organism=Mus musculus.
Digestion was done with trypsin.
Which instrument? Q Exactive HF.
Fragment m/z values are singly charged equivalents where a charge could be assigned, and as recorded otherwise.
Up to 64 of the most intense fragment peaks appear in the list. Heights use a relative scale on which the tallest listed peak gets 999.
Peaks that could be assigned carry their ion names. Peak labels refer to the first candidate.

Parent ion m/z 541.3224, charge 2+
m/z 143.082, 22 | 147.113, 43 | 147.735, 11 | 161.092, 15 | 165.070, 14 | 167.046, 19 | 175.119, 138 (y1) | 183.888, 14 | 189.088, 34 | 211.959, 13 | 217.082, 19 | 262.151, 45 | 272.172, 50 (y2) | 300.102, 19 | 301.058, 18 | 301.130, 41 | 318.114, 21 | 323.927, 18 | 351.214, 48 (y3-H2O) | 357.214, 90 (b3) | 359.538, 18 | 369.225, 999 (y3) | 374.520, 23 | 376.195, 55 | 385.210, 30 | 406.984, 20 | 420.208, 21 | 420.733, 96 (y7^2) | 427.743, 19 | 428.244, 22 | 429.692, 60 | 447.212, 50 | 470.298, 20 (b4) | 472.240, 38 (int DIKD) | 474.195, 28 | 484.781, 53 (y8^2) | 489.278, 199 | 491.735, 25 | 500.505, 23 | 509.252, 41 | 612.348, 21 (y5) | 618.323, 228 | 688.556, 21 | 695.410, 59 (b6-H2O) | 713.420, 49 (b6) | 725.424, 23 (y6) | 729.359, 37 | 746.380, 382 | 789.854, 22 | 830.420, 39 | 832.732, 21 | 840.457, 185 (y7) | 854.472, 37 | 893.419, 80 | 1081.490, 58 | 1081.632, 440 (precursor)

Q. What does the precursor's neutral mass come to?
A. 1080.630 Da, which is the difference m/z − 1.00728 multiplied by 2.

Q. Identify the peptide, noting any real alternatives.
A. IKDIKDPPR
Match confidence: secure

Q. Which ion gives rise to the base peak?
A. Identity of m/z 369.225: y3 - the last 3 residues (PPR), charge 1+.

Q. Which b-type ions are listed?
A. b3, b4 and b6.

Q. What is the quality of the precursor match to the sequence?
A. Expected m/z 541.3218; deviation +1.0 ppm.

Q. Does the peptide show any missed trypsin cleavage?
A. Missed after K2 and K5; count 2.